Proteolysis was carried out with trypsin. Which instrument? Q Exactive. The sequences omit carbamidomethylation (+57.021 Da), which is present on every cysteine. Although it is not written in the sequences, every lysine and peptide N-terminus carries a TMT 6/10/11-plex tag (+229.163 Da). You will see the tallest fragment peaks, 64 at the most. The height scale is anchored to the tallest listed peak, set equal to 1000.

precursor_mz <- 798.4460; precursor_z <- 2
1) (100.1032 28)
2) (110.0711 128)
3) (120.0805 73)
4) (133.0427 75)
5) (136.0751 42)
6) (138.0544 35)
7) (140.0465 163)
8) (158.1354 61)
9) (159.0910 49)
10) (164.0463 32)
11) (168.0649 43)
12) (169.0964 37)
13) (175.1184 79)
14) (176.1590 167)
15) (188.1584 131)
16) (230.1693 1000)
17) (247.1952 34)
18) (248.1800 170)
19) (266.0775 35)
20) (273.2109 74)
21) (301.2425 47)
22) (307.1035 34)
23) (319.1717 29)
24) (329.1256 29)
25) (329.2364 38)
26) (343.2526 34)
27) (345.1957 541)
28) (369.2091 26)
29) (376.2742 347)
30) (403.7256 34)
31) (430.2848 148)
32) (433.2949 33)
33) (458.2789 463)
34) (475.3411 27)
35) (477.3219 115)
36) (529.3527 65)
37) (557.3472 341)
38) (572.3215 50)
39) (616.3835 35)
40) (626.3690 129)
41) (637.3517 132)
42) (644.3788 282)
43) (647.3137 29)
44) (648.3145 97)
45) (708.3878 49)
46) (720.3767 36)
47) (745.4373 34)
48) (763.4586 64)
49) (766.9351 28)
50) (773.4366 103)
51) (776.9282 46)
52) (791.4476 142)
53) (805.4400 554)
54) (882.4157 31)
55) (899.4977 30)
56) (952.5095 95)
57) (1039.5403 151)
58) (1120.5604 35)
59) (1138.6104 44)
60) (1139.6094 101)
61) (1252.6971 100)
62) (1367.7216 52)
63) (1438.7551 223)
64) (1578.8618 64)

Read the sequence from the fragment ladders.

From precursor m/z 798.4460 and charge 2+, the neutral mass comes to 1594.877 Da.

Reading the y ions from the C-terminus, with water plus a proton (19.018) as the start:
y1 376.2742: +357.2564 = K(+229.16)
y2 477.3219: +101.0477 = T
y3 637.3517: +160.0298 = C(+57.02)
y4 708.3878: +71.0361 = A
y5 805.4400: +97.0522 = P
y6 952.5095: +147.0695 = F
y7 1039.5403: +87.0308 = S
y8 1138.6104: +99.0701 = V
Between the last y ion and the whole peptide (MH+): 457.27 = a gap that fits D + L/I, or E + V, or M + P, after taking off the terminal +229.16 (order open)

Stepping through the b ions from the N-terminus, beginning from a proton (1.007):
b1 345.1957: +344.1884 = D with the terminal +229.16
b2 458.2789: +113.0832 = L/I
b3 557.3472: +99.0683 = V
b4 644.3788: +87.0316 = S
b5 791.4476: +147.0688 = F

The assignment is DLVSFPACTK, and calculation gives its mass as 1594.879 Da. The ladders do not distinguish L from I.

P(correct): 0.99
Identified fragments: 230.17 is whole tag; 805.44 is y5; 345.20 is b1; 458.28 is b2; 376.27 is y1; 557.35 is b3; 644.38 is b4; 1039.54 is y7; 430.28 is a2; 791.45 is b5; 637.35 is y3; 626.37 is b4-H2O; 477.32 is y2; 773.44 is b5-H2O; 952.51 is y6; 133.04 is imm. C(cam); 120.08 is imm. F; 529.35 is a3; 708.39 is y4; 1138.61 is y8; 169.10 is PA internal; 616.38 is a4; 329.13 is PAC internal